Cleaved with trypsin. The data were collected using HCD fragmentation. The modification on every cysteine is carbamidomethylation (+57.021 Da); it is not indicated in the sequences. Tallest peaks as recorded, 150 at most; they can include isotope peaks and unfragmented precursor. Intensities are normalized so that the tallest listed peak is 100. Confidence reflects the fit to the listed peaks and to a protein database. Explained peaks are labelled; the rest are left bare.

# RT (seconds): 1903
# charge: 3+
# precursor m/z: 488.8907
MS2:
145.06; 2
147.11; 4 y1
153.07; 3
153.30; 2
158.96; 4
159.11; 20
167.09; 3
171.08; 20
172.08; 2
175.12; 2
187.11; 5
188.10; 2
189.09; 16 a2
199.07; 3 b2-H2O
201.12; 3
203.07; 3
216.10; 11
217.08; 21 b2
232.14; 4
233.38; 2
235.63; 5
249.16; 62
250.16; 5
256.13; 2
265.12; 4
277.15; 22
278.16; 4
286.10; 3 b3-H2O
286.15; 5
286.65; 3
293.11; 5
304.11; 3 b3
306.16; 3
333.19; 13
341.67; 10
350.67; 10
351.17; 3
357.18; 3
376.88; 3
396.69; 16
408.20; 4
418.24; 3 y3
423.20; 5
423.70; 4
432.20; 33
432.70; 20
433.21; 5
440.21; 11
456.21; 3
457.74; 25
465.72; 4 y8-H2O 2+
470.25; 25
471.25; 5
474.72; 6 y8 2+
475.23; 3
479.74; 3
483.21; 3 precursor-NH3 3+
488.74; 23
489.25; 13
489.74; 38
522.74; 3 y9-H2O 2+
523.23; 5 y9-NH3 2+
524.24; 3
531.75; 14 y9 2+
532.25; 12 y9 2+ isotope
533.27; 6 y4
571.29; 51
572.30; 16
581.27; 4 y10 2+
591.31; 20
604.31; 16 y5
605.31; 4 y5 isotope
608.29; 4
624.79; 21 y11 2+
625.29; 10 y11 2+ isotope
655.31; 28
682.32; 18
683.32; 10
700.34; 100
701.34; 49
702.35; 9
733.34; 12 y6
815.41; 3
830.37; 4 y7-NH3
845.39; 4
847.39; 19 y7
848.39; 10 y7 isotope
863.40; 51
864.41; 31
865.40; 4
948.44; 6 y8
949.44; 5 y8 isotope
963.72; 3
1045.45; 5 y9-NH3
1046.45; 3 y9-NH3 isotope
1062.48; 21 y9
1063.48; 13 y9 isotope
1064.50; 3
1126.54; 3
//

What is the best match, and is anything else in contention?
TDSVNTNEADRDK [99%]
Probable co-eluting peptide: IYETHTGR [z=2] - 175.12 -> y1, 232.14 -> y2, 277.15 -> b2, 333.19 -> y3, 470.25 -> y4, 571.29 -> y5, 700.34 -> y6, 863.40 -> y7